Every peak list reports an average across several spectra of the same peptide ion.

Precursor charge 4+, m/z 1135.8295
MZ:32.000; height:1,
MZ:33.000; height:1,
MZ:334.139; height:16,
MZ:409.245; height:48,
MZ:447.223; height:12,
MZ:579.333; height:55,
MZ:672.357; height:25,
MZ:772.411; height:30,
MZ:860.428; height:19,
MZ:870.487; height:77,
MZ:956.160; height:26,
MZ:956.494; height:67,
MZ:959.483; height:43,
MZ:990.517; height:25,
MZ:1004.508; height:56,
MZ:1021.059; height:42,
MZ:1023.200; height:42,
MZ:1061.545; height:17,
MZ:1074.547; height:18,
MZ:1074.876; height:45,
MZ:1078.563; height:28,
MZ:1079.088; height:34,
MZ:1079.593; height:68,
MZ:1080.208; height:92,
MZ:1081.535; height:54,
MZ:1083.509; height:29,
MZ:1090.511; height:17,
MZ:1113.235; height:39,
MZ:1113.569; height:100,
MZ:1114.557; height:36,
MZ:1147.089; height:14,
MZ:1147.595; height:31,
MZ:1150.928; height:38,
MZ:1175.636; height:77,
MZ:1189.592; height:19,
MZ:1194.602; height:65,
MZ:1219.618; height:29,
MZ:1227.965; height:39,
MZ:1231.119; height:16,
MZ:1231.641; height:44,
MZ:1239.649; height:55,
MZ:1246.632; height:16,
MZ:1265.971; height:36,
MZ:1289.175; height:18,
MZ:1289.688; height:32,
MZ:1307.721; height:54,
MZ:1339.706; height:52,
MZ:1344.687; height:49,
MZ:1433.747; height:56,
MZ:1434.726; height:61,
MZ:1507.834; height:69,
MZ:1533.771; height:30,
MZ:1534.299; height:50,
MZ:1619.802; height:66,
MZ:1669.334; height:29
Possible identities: {"LFADEGLNVMLVGDSLGMTVQGHDSTLPVTVADIAYHTAAVRR": 0.90}
PTMs: none; Elemental formula: C198H319N55O63S2; Calculated mass: 4539.2890 Da; Share of listed intensity explained: 57%; Cleavages seen: 19 of 42; From protein: 3-methyl-2-oxobutanoate hydroxymethyltransferase (panB, P31057); Position in protein: 32-74; Protein's organism: Escherichia coli; Residues the ladder does not order: L1-D4, E5-N8, G13-D14, S15-L16, G17-M18, S25-L27, P28-V29, T30-V31, A32-D33, I34-R43
Ions assigned: internal FAD = 334.139 | b4 = 447.223 | y10++ = 579.333 | y12++ = 672.357 | y14++ = 772.411 | b8 = 860.428 | y16++ = 870.487 | y27+++ = 956.160 | y8-NH3 = 956.494 | b9 = 959.483 | y19++ = 1021.059 | y20++ = 1078.563 | y31+++ = 1080.208 | b10 = 1090.511 | y32+++ = 1113.235 | y32+++ M+1 = 1113.569 | y21++ = 1147.089 | y21++ M+1 = 1147.595 | y33+++ = 1150.928 | y22++ = 1175.636 | y34+++ = 1194.602 | y23-NH3++ = 1231.119 | y23++ = 1239.649 | y24++ = 1289.175 | y24++ M+1 = 1289.688 | y25++ = 1339.706 | y27++ = 1433.747 | y29++ = 1533.771 | y31++ = 1619.802 | y32++ = 1669.334

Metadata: Organism(s): Escherichia coli. Fragmented using HCD.